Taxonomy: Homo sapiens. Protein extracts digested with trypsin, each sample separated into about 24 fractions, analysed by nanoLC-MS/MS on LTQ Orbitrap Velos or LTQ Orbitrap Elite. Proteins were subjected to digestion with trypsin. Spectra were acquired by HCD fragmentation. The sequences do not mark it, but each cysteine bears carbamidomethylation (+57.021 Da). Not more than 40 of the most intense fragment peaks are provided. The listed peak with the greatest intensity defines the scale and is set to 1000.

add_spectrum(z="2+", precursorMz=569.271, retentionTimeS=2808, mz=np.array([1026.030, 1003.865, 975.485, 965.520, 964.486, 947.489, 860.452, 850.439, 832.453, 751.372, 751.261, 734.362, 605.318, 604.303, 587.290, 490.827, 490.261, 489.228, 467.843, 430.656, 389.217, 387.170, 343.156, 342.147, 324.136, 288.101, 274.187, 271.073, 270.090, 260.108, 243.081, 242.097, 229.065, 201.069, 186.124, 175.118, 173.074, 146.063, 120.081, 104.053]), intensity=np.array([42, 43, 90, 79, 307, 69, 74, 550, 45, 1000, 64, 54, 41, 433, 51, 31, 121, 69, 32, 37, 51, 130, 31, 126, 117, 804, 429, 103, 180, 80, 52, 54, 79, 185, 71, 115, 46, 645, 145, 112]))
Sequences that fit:
1) (+42.01)-MNVFNTDVR, probability 99%
Monoisotopic mass: 1136.5284 Da | Matched intensity: 77% | Protein's organism: Homo sapiens | Observed mass: 1136.527 Da | Order not shown by the fragments: none
Peak annotations:
175.118 y1
274.187 y2
389.217 y3
490.261 y4
604.303 y5
751.372 y6
850.439 y7
964.486 y8
288.101 b2
387.170 b3
270.090 b2-H2O
271.073 b2-NH3
146.063 a1
260.108 a2
104.053 imm. M
120.081 imm. F